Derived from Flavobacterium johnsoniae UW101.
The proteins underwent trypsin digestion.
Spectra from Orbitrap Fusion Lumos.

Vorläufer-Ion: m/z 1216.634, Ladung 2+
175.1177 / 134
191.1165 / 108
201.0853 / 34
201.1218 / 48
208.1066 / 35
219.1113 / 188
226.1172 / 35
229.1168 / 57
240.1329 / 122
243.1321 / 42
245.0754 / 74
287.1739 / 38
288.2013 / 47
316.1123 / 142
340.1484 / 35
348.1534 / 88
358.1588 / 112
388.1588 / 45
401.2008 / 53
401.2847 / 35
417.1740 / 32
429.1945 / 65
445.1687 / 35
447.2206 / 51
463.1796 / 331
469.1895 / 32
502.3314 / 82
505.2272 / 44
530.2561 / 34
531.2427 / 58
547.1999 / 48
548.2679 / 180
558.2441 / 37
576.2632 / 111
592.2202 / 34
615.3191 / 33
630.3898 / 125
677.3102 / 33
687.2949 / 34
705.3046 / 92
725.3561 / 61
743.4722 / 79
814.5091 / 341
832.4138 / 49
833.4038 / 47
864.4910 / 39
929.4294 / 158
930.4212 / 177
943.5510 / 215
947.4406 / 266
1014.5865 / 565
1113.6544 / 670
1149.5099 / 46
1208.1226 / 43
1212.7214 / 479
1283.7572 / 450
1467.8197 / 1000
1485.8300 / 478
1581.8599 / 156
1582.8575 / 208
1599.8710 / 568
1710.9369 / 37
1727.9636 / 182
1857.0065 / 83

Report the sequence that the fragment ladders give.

The 2+ precursor at m/z 1216.634 corresponds to a neutral mass of 2431.253 Da.

For the y series, read from the C-terminus and start from water plus a proton (19.018):
y1 175.1177: +156.0999 = R
y2 288.2013: +113.0836 = L/I
y3 401.2847: +113.0834 = L/I
y4 502.3314: +101.0467 = T
y5 630.3898: +128.0584 = Q
y6 743.4722: +113.0824 = L/I
y7 814.5091: +71.0369 = A
y8 943.5510: +129.0419 = E
y9 1014.5865: +71.0355 = A
y10 1113.6544: +99.0679 = V
y11 1212.7214: +99.0670 = V
y12 1283.7572: +71.0358 = A
y 1485.8300: +202.0728 = a gap that could be A + M, or D + S
y 1599.8710: +114.0410 = N
y 1727.9636: +128.0926 = K
y 1857.0065: +129.0429 = E
Difference between MH+ and the last y ion: 575.25 = an unassigned stretch

For the b series, read from the N-terminus and start from a proton (1.007):
b2 219.1113: +218.1040 = a gap that could be A + F
b3 348.1534: +129.0421 = E
b4 463.1796: +115.0262 = D
b5 576.2632: +113.0836 = L/I
b6 705.3046: +129.0414 = E
b7 833.4038: +128.0992 = K
b8 947.4406: +114.0368 = N
b 1149.5099: +202.0693 = a gap that could be A + M, or D + S

The steps fix <218.1040>EDLEKN<202.0693>AVVAEALQTLLR, where a mass stands for residues that they leave open. Each L may be isoleucine.

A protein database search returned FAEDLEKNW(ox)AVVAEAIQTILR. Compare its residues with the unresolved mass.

The gap of 218.1040 is FA, calculated 218.106.
The gap of 202.0693 is W(ox), calculated 202.074.
Its calculated mass is 2431.275 Da, and the precursor gives 2431.253.

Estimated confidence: 90%
Peak identities:
175.1177  y1
191.1165  a2
201.0853  int. AE
201.1218  int. DL-CO
219.1113  b2
229.1168  int. DL
243.1321  int. LE
245.0754  int. ED
288.2013  y2
316.1123  int. AED
340.1484  int. EDL-H2O
348.1534  b3
358.1588  int. EDL
388.1588  int. NW(ox)A
401.2847  y3
429.1945  int. AEDL
445.1687  b4-H2O
463.1796  b4
502.3314  y4
548.2679  a5
576.2632  b5
630.3898  y5
677.3102  a6
687.2949  b6-H2O
705.3046  b6
743.4722  y6
814.5091  y7
833.4038  b7
864.4910  y15++
929.4294  b8-H2O
930.4212  b8-NH3
943.5510  y8
947.4406  b8
1014.5865  y9
1113.6544  y10
1149.5099  b9
1208.1226  p-NH3++
1212.7214  y11
1283.7572  y12
1467.8197  y13-H2O
1485.8300  y13
1581.8599  y14-H2O
1582.8575  y14-NH3
1599.8710  y14
1710.9369  y15-NH3
1727.9636  y15
1857.0065  y16